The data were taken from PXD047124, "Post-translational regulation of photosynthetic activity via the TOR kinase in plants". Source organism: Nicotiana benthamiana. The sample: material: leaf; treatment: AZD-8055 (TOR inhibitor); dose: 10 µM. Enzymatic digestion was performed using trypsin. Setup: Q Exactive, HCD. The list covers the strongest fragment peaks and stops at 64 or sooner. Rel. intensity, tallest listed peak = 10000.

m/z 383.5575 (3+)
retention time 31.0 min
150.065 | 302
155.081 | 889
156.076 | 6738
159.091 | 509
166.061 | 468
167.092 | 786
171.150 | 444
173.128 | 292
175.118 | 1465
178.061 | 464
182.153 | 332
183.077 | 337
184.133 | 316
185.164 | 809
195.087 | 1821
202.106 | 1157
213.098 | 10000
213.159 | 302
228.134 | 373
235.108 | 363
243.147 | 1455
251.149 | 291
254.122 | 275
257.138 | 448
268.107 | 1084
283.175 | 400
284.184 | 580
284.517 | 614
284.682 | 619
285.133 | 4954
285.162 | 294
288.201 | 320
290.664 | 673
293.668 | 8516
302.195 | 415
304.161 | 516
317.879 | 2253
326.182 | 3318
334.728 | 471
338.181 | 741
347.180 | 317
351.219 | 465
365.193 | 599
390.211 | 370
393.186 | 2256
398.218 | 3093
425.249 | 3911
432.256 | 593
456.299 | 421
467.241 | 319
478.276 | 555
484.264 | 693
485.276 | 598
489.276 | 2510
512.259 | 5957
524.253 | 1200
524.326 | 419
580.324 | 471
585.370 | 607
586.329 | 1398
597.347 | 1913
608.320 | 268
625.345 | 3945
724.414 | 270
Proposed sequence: FHINIVVIGH
Conf.: confident
Calculated monoisotopic mass: 1147.6502 Da
Precursor mass error: +0.4 ppm
Matched intensity: 56%
Bonds covered: 8 of 9
Peptide ends: one end was not made by the enzyme
Residues the ladder does not order: F1-H2
Peak identities:
150.065 | 302 [?]
155.081 | 889 [?]
156.076 | 6738 [y(1)+]
159.091 | 509 [?]
166.061 | 468 [?]
167.092 | 786 [?]
171.150 | 444 [?]
173.128 | 292 [?]
175.118 | 1465 [?]
178.061 | 464 [?]
182.153 | 332 [?]
183.077 | 337 [?]
184.133 | 316 [?]
185.164 | 809 [int(IV-CO)]
195.087 | 1821 [y(2)-H2O+]
202.106 | 1157 [?]
213.098 | 10000 [y(2)+]
213.159 | 302 [int(IV)]
228.134 | 373 [int(IN)]
235.108 | 363 [?]
243.147 | 1455 [?]
251.149 | 291 [int(HI)]
254.122 | 275 [?]
257.138 | 448 [a(2)+]
268.107 | 1084 [?]
283.175 | 400 [?]
284.184 | 580 [?]
284.517 | 614 [?]
284.682 | 619 [?]
285.133 | 4954 [b(2)+]
285.162 | 294 [?]
288.201 | 320 [?]
290.664 | 673 [?]
293.668 | 8516 [?]
302.195 | 415 [?]
304.161 | 516 [?]
317.879 | 2253 [?]
326.182 | 3318 [y(3)+]
334.728 | 471 [?]
338.181 | 741 [?]
347.180 | 317 [?]
351.219 | 465 [?]
365.193 | 599 [int(HIN)]
390.211 | 370 [?]
393.186 | 2256 [?]
398.218 | 3093 [b(3)+]
425.249 | 3911 [y(4)+]
432.256 | 593 [?]
456.299 | 421 [?]
467.241 | 319 [?]
478.276 | 555 [int(HINI)]
484.264 | 693 [a(4)+]
485.276 | 598 [?]
489.276 | 2510 [?]
512.259 | 5957 [b(4)+]
524.253 | 1200 [?]
524.326 | 419 [?]
580.324 | 471 [?]
585.370 | 607 [?]
586.329 | 1398 [?]
597.347 | 1913 [a(5)+]
608.320 | 268 [b(5)-NH3+]
625.345 | 3945 [b(5)+]
724.414 | 270 [b(6)+]